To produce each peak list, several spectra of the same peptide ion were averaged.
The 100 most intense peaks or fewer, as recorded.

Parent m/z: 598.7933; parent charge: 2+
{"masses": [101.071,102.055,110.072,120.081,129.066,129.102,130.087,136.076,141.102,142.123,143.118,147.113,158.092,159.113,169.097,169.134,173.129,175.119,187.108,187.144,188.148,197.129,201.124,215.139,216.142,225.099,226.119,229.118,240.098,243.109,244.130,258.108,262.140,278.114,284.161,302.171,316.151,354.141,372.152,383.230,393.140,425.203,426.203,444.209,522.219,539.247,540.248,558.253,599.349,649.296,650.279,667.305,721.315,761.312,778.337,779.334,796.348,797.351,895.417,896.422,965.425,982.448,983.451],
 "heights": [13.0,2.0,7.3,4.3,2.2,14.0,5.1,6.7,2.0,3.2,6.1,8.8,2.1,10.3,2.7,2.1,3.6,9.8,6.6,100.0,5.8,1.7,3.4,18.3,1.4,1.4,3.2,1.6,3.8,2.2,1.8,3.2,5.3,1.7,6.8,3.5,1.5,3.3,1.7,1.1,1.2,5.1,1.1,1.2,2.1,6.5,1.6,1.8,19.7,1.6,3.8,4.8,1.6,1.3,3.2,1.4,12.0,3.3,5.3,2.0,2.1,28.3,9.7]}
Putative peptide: TLSVEQNYDK
Confidence in the match: 99%
Formula: C51H81N13O20
Peak assignments: 147.113 [y_1+], 262.140 [y_2+], 425.203 [y_3+], 539.247 [y_4+], 667.305 [y_5+], 796.348 [y_6+], 895.417 [y_7+], 982.448 [y_8+], 215.139 [b_2+], 302.171 [b_3+], 129.102 [y_1-H2O+], 130.087 [y_1-NH3+], 244.130 [y_2-H2O+], 522.219 [y_4-NH3+], 649.296 [y_5-H2O+], 650.279 [y_5-NH3+], 778.337 [y_6-H2O+], 965.425 [y_8-NH3+], 197.129 [b_2-H2O+], 284.161 [b_3-H2O+], 383.230 [b_4-H2O+], 187.144 [a_2+], 159.113 [int. SV-CO], 169.097 [int. SV-H2O], 173.129 [int. LS-CO], 187.108 [int. SV], 201.124 [int. LS], 229.118 [int. VE], 240.098 [int. EQ-H2O], 243.109 [int. QN], 258.108 [int. EQ], 278.114 [int. NY], 316.151 [int. SVE], 354.141 [int. EQN-H2O], 372.152 [int. EQN], 393.140 [int. NYD], 444.209 [int. SVEQ], 101.071 [imm(Q)], 102.055 [imm(E)], 136.076 [imm(Y)], 188.148 [a_2+ 13C], 216.142 [b_2+ 13C], 426.203 [y_3+ 13C], 540.248 [y_4+ 13C], 779.334 [y_6-H2O+ 13C], 797.351 [y_6+ 13C], 896.422 [y_7+ 13C], 983.451 [y_8+ 13C]

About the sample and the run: The sample was obtained from Escherichia coli. Peptide fragmentation: HCD.